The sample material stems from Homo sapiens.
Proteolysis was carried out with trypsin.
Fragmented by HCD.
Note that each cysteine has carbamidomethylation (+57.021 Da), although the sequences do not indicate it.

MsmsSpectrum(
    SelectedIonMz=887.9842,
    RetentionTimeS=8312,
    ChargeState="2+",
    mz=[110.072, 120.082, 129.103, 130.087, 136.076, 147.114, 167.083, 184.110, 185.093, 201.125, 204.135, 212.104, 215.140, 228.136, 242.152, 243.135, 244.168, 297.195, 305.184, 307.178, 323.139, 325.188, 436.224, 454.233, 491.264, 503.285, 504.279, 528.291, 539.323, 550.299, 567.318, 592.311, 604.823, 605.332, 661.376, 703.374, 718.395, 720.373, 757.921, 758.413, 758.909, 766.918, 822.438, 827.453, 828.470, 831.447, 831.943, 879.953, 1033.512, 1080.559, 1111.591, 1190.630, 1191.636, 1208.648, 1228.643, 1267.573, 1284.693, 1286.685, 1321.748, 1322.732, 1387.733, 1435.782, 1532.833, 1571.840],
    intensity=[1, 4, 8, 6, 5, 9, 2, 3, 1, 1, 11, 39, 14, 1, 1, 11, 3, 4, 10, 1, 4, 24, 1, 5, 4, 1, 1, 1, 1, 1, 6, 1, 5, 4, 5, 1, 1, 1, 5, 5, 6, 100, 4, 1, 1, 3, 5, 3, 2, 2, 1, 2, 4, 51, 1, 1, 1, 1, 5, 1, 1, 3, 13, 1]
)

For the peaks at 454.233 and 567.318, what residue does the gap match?
The two peaks differ by 113.085; this matches leucine or isoleucine (L/I), residue mass 113.084.

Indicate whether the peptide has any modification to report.
Modifications to report: none.

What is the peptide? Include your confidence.
1) IEPNLPSYRITWTGK, 99%

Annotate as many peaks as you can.
y1-H2O: 129.10
y1-NH3: 130.09
Imm-Y: 136.08
y1: 147.11
internal-PS-H2O: 167.08
internal-PN-CO: 184.11
internal-PS: 185.09
y2: 204.14
internal-PN: 212.10
a2: 215.14
internal-NL: 228.14
b2: 243.14
y3: 305.18
internal-PNL: 325.19
b4-H2O: 436.22
b4: 454.23
y4: 491.26
y8-NH3(2+): 504.28
a5: 539.32
b5-NH3: 550.30
b5: 567.32
y5: 592.31
y10(2+): 604.82
y11(2+): 661.38
y12(2+): 718.40
y13-H2O(2+): 757.92
y13-NH3(2+): 758.41
y13-NH3(2+)+i: 758.91
y13(2+): 766.92
y14-H2O(2+): 822.44
y14(2+): 831.45
y14(2+)+i: 831.94
y9: 1111.59
y10-H2O: 1190.63
y10-NH3: 1191.64
y10: 1208.65
b11: 1284.69
y11: 1321.75
y12: 1435.78
y13: 1532.83
b13: 1571.84

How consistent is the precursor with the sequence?
The calculated m/z comes out at 887.9780, for an error of +7.0 ppm.

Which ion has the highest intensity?
Ion y13(2+) is the peak at m/z 766.918: the last 13 residues (PNLPSYRITWTGK), charge 2+.